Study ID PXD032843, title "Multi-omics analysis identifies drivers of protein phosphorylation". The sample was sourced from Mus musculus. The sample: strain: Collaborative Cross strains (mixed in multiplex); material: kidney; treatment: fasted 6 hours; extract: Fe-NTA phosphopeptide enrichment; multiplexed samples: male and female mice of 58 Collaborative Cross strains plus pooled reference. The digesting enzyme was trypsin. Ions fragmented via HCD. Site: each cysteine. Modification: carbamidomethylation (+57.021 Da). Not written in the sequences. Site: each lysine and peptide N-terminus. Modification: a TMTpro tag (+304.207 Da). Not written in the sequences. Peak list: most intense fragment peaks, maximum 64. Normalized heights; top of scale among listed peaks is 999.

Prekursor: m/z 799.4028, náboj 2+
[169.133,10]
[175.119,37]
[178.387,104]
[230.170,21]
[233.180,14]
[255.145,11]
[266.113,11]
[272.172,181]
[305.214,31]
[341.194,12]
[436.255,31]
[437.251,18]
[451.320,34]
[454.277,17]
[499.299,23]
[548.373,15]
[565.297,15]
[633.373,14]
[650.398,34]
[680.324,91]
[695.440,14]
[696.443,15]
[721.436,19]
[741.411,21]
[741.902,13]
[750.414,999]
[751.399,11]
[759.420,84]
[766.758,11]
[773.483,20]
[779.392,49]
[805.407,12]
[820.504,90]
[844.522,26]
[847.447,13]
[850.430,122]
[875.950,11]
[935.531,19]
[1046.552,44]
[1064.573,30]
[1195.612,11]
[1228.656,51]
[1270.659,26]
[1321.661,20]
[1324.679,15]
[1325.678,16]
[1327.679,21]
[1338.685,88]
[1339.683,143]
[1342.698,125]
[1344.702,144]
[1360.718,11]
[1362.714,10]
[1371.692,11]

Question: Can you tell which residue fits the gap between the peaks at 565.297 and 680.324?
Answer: Peak-to-peak difference 115.027; matches aspartate (D), residue mass 115.027.

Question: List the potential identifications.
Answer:
1. MEDVAPVLS[Phospho]PR | 0.99

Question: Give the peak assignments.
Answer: y1 (175.119), y2 (272.172), b1 (436.255), b2 (565.297), b3 (680.324), b4 (779.392), b5 (850.430), b7 (1046.552), y2-NH3 (255.145), y3-H3PO4 (341.194), y4-H3PO4 (454.277), y6-H3PO4 (650.398), y7-H3PO4 (721.436), y8-H3PO4 (820.504), y9-H3PO4 (935.531), y10-H3PO4 (1064.573), b9-H3PO4 (1228.656), a4 (751.399), parent-H3PO4 2+ (750.414), whole tag (305.214), b1 M+1 (437.251)